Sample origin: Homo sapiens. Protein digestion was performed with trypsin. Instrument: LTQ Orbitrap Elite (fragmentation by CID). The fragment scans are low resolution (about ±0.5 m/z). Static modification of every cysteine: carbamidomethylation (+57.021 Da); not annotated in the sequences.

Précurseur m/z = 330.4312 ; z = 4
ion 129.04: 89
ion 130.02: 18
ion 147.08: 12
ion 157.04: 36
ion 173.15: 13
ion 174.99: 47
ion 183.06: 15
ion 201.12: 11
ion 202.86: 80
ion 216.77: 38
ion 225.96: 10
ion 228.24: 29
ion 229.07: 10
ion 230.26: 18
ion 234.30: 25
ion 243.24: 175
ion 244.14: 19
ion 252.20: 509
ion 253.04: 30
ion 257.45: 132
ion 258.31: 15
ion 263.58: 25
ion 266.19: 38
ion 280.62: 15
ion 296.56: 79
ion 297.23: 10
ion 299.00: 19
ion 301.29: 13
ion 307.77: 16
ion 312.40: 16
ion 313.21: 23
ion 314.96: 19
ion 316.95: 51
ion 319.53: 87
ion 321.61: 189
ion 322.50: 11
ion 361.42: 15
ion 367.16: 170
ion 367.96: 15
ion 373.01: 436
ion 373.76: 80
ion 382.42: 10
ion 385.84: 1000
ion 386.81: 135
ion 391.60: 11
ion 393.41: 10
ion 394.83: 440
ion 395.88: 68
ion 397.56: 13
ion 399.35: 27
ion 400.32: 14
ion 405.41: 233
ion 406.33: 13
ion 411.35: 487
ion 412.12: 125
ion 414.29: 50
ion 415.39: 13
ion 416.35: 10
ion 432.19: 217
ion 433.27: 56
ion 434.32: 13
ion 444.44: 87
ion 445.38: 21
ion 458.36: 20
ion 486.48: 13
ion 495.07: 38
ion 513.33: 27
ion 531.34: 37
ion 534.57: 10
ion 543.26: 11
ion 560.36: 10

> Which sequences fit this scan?
1) SDKTVEVKPGMK, 0.99

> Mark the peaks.
ion	m/z
y1-H2O	129.04
a2	174.99
b2	202.86
b3-H2O	313.21
y10+++	373.01
y7++	394.83
y11+++	411.35
y4 or b4	432.19
y8++ or b8++	444.44
b5	531.34